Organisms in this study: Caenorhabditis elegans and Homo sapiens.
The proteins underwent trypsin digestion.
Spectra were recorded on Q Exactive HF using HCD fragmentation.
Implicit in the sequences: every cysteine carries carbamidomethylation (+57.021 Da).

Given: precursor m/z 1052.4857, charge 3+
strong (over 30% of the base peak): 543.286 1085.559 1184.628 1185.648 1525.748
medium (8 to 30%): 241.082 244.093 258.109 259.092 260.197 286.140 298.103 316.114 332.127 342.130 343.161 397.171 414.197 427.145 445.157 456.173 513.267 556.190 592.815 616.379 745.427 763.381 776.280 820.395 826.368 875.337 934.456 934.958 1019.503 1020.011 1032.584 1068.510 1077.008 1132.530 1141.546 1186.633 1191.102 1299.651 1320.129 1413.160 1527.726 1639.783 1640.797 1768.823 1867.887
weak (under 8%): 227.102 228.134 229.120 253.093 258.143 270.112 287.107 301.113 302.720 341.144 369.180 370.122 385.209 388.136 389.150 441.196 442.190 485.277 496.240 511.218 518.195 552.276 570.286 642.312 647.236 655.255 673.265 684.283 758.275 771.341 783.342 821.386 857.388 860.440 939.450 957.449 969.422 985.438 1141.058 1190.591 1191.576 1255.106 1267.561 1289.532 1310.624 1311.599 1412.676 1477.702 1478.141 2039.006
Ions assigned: [(260.197, "y2 +IK"), (616.379, "y5 +RAE"), (745.427, "y6 +E"), (860.440, "y7 +D"), (1085.559, "y9 +PQ"), (543.286, "y9²⁺"), (1184.628, "y10 +V"), (592.815, "y10²⁺"), (1299.651, "y11 +D"), (1525.748, "y13 +PE"), (763.381, "y13²⁺"), (1639.783, "y14 +N"), (820.395, "y14²⁺"), (1768.823, "y15 +E"), (1867.887, "y16 +V"), (934.456, "y16²⁺"), (1019.503, "y18²⁺ +GI"), (1077.008, "y19²⁺ +D"), (1141.058, "y20²⁺ +Q"), (1190.591, "y21²⁺ +V"), (1255.106, "y22²⁺ +E"), (1412.676, "y25²⁺ +GEE"), (332.127, "b3 +MAE"), (389.150, "b4 +G"), (518.195, "b5 +E"), (647.236, "b6 +E"), (776.280, "b7 +E"), (875.337, "b8 +V"), (1068.510, "y19-NH3²⁺"), (1132.530, "y20-NH3²⁺"), (1310.624, "y23-H2O²⁺"), (758.275, "b7-H2O"), (227.102, "internal PE"), (228.134, "internal VQ"), (229.120, "internal EV"), (241.082, "internal EE-H2O"), (244.093, "internal QD"), (258.109, "internal AEG"), (259.092, "internal EE"), (286.140, "internal DGI"), (298.103, "internal EGE-H2O"), (301.113, "internal QDG"), (316.114, "internal EGE"), (341.144, "internal ENP"), (342.130, "internal PED"), (343.161, "internal VQD"), (370.122, "internal EEE-H2O"), (385.209, "internal DGIV"), (388.136, "internal EEE"), (414.197, "internal QDGI"), (441.196, "internal PEDV"), (445.157, "internal EGEE"), (456.173, "internal NPED"), (934.958, "y16²⁺ iso1"), (1020.011, "y18²⁺ iso1"), (1191.102, "y21²⁺ iso1"), (1640.797, "y14 iso1")]
Candidate sequences:
#1 MAEGEEEVQDGIVENPEDVPQDERAEIK (confident)
Elemental formula: C130H207N35O54S; Precursor error: +3.3 ppm; Share of listed intensity explained: 70%; Backbone bonds with an ion: 19 of 27; Neutral mass: 3154.435 Da